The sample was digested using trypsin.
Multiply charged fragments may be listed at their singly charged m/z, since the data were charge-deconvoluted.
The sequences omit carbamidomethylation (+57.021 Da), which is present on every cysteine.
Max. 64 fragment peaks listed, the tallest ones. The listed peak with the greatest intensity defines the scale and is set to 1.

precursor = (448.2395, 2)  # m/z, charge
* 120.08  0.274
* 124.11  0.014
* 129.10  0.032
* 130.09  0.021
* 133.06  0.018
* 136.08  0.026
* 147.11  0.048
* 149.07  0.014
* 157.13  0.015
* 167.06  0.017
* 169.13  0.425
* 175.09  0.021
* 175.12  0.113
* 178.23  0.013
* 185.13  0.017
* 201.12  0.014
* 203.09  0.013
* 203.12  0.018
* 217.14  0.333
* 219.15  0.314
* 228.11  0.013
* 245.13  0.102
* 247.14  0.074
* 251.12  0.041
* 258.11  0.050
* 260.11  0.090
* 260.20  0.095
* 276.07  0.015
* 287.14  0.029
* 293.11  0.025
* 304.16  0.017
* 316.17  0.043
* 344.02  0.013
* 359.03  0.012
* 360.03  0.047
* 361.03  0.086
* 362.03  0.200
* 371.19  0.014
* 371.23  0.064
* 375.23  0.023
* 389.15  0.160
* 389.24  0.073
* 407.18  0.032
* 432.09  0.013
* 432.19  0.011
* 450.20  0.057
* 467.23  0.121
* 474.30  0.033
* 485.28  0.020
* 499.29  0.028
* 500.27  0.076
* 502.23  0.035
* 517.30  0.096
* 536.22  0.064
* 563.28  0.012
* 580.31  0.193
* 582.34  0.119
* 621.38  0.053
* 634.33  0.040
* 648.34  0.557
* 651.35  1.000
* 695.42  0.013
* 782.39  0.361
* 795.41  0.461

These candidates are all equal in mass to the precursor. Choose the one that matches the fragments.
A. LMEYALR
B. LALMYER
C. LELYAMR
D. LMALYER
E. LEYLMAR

LMALYER (D). Ion matches (b and y): 4 for A, 5 for B, 2 for C, 8 for D and 2 for E.

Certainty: 0.99
Explained peaks: 136.08 -> imm(Y) | 175.12 -> y1+ | 217.14 -> a2+ | 245.13 -> b2+ | 287.14 -> y2-NH3+ | 304.16 -> y2+ | 316.17 -> b3+ | 450.20 -> y3-NH3+ | 467.23 -> y3+ | 563.28 -> y4-NH3+ | 580.31 -> y4+ | 651.35 -> y5+ | 782.39 -> y6+